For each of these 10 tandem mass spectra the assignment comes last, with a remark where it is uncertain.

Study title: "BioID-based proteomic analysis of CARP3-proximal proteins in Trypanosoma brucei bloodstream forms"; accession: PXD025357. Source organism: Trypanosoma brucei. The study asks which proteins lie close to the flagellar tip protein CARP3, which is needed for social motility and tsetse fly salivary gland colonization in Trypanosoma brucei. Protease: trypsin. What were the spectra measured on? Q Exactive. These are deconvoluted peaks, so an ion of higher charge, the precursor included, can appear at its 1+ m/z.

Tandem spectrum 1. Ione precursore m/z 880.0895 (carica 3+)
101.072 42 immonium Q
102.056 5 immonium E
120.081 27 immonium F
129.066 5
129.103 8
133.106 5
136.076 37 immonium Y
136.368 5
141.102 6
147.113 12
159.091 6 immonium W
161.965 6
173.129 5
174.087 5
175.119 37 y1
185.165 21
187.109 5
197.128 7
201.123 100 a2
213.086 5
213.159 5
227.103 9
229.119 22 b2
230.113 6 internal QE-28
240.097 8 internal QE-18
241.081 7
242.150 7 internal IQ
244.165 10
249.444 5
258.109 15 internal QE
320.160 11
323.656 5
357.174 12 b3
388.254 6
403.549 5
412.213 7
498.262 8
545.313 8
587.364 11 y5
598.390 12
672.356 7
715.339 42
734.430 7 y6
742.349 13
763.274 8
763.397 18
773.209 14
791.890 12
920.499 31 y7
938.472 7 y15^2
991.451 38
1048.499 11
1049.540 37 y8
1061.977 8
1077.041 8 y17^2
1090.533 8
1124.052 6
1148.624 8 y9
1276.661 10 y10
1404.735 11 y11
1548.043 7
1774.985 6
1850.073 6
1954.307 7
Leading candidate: DIQENYEQN[+0.9840]VQQVEWFGNLKR
Probability correct: 0.65
Lower-ranked matches: DIQENYEQ[+0.9840]NVQQVEWFGNLKR 0.15; DIQEN[+0.9840]YEQNVQQVEWFGNLKR 0.05

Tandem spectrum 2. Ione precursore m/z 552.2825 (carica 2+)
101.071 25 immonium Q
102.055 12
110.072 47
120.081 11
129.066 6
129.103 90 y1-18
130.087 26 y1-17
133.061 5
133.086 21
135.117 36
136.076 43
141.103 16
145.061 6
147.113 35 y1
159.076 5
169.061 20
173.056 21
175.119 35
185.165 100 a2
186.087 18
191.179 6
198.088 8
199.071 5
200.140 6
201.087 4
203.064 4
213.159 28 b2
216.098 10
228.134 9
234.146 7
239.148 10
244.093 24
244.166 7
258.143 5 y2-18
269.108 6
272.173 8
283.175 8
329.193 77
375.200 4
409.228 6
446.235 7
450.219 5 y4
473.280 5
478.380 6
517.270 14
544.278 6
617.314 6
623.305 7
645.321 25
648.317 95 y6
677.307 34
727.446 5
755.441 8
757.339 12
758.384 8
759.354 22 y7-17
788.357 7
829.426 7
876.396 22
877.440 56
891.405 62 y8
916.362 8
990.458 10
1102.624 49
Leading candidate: LVDQPTSST[+27.9949]K
Probability correct: 0.55
Lower-ranked matches: LVDQPTSS[+27.9949]TK 0.15; LVDQPTS[+27.9949]STK 0.15
Too few site-determining ions to place the modification firmly.

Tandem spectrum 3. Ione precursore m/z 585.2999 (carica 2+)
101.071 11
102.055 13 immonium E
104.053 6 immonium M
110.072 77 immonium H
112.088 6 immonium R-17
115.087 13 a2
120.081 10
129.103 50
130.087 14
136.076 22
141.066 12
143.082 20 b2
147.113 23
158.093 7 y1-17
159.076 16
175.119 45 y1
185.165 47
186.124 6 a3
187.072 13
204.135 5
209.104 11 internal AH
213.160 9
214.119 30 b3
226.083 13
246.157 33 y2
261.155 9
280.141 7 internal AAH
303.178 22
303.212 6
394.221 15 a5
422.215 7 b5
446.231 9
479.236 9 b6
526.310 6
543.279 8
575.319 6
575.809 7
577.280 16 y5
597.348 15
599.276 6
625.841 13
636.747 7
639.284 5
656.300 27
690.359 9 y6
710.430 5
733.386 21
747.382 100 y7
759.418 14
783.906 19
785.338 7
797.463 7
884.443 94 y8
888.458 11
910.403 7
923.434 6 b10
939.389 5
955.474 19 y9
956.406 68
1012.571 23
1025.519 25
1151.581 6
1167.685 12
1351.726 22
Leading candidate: AAAAHGLMAEAR selected as M+1
Probability correct: 0.99
Chemical formula: C48H81N17O15S | Matched intensity: 46%

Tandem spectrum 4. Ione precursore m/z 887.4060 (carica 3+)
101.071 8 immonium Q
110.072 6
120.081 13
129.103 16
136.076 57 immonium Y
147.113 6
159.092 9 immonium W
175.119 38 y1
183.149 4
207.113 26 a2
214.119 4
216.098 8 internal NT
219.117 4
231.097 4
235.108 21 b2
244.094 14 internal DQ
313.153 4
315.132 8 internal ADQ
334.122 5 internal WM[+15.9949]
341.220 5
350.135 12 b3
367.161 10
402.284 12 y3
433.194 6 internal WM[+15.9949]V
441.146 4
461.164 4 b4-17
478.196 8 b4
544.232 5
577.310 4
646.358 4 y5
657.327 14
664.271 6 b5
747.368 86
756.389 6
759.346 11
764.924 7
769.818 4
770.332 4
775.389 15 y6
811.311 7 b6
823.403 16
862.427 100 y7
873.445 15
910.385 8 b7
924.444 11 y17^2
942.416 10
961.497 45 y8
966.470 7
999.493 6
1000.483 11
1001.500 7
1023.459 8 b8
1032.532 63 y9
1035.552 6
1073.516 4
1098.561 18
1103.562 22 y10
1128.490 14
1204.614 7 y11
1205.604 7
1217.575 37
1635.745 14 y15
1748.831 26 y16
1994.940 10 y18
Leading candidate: YADQWM[+15.9949]VLDDSNTAAVSEEDVKR selected as M+2
Probability correct: 0.99
Chemical formula: C112H172N30O43S | Matched intensity: 61%

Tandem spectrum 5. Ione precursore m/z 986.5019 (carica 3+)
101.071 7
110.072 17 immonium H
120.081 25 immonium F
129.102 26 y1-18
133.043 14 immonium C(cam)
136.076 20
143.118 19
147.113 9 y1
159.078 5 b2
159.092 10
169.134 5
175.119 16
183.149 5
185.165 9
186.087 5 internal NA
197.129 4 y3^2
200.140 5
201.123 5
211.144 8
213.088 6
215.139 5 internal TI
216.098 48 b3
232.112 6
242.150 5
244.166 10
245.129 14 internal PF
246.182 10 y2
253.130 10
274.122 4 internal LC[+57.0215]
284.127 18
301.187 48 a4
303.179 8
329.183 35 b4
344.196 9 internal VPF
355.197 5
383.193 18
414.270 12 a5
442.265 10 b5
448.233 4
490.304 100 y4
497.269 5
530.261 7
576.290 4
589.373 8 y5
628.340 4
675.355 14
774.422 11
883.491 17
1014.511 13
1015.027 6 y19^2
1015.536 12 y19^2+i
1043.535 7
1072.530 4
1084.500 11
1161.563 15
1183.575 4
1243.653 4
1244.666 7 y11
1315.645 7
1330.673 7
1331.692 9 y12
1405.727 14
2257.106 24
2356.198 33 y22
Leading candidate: TGGILC[+57.0215]VNNAGSVFHVSPNDN[+0.9840]TIVPFVK
Probability correct: 0.50
Lower-ranked matches: TGGILC[+57.0215]VNNAGSVFHVSPN[+0.9840]DNTIVPFVK 0.45
Too few site-determining ions to place the modification firmly.

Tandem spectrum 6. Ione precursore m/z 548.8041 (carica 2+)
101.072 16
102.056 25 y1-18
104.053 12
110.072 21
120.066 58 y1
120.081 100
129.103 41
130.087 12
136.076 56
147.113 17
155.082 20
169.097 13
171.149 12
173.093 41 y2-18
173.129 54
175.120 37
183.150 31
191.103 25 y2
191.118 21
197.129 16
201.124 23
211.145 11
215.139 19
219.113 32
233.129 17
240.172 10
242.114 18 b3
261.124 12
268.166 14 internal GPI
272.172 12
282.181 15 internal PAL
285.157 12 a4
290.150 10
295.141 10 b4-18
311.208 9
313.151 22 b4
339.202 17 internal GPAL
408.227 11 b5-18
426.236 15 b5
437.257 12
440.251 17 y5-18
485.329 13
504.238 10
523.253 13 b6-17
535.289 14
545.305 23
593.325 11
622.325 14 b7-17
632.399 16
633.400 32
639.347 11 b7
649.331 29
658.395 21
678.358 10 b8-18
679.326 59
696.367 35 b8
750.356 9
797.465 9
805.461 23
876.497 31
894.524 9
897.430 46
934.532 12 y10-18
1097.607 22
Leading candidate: SGPALNVGPIAT
Probability correct: 0.99
Chemical formula: C48H81N13O16 | Matched intensity: 28%

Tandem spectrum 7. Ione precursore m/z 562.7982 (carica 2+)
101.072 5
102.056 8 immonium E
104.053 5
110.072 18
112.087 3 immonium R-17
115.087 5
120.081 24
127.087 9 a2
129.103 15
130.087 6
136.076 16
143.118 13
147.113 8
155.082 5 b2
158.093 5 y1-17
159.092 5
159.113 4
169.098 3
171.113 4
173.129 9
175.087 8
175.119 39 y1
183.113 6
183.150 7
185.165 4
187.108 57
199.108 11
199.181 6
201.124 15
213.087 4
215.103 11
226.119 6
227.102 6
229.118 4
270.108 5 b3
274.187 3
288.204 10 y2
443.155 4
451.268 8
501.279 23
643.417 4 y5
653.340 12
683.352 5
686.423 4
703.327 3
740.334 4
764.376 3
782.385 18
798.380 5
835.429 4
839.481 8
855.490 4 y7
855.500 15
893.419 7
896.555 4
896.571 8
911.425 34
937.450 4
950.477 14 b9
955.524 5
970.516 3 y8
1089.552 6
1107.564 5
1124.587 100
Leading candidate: GPDPDIELIR
Probability correct: 0.30
Lower-ranked matches: GIRDFFVDR 0.20
The fragments do not clearly separate these candidates.

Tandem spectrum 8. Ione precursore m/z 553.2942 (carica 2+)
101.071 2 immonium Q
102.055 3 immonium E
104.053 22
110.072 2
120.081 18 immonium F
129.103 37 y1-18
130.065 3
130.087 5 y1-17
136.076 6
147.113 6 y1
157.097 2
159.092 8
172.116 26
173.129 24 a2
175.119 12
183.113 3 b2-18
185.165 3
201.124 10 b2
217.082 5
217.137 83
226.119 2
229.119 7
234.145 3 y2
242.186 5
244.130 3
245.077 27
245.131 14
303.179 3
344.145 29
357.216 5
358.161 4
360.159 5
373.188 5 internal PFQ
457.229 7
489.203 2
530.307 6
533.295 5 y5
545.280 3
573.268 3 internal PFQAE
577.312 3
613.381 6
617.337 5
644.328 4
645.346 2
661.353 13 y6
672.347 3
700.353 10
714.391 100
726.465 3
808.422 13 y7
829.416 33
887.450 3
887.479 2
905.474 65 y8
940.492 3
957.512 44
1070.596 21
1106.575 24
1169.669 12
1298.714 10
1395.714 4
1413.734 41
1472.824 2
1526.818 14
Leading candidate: SIPFQAEVSK
Probability correct: 0.90
Chemical formula: C50H80N12O16 | Matched intensity: 25%

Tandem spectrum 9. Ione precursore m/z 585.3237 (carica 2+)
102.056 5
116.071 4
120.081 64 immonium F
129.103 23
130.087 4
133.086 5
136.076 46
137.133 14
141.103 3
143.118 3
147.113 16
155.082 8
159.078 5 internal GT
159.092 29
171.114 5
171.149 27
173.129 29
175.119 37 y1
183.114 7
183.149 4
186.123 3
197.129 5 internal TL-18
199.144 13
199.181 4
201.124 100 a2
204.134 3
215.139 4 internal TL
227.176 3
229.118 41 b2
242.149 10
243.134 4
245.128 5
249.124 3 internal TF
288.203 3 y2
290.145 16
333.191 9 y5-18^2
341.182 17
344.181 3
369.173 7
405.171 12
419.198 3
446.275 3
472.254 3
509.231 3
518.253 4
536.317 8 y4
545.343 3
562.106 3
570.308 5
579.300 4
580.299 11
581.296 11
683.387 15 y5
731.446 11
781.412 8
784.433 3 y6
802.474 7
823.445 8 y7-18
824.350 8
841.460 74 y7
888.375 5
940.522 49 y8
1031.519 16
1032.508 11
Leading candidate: DIVGTFFTLR selected as M+1
Probability correct: 0.99
Chemical formula: C55H85N13O15 | Matched intensity: 49%

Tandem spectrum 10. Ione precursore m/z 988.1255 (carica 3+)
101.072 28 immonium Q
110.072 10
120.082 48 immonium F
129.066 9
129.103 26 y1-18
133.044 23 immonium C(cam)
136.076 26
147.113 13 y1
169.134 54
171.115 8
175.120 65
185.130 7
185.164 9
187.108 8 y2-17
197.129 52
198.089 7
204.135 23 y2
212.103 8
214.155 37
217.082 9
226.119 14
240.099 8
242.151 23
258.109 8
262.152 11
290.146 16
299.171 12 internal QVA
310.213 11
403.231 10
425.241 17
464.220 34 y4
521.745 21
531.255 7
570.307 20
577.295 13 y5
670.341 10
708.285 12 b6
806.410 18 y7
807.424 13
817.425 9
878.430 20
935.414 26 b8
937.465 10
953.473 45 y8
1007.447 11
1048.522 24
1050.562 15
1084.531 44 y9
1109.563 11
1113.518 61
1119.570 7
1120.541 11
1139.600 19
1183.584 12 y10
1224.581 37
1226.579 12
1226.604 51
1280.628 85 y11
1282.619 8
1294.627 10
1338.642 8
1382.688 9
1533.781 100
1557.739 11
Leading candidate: TSFDEQQVALC[+57.0215]SVDTPVMFTQIMEGK selected as M+1
Probability correct: 0.90
Chemical formula: C127H201N31O44S3 | Matched intensity: 33%